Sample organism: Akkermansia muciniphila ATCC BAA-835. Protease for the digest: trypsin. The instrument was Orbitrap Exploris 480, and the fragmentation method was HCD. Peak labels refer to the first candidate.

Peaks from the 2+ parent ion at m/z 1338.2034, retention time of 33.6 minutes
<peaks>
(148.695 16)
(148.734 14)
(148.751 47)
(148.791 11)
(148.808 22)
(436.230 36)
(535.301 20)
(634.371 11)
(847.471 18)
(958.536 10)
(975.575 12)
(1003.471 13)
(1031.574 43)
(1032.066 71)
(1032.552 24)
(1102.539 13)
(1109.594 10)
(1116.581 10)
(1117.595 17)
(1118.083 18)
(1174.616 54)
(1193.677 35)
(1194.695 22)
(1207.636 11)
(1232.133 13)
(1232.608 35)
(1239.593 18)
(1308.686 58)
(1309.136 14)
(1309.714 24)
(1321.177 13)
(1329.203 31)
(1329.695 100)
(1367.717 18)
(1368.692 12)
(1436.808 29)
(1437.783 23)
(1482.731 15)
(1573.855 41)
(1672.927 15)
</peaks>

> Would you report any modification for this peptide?
Nope.

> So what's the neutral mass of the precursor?
Mass (neutral) 2674.392 Da, computed as (m/z − 1.00728) × 2.

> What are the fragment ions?
parent-NH3^2 1329.695
y12 1308.686
y21^2 1174.616
y18^2 1031.574
y14 1573.855
y4 436.230
y11 1193.677
parent-H2O^2 1329.203
y13 1436.808
y5 535.301
b11 1239.593
b12 1367.717
y8 847.471
y20^2 1117.595
y15 1672.927
b13 1482.731
b9 1003.471
y22^2 1232.133
b10 1102.539
y9 975.575
y6 634.371
y9-NH3 958.536

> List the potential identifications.
LVDNGDFLEVHKDFAKNVVVGFGR [very strong]

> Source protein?
Carboxyl transferase (Amuc_0201, B2UM96), residues 294 to 317.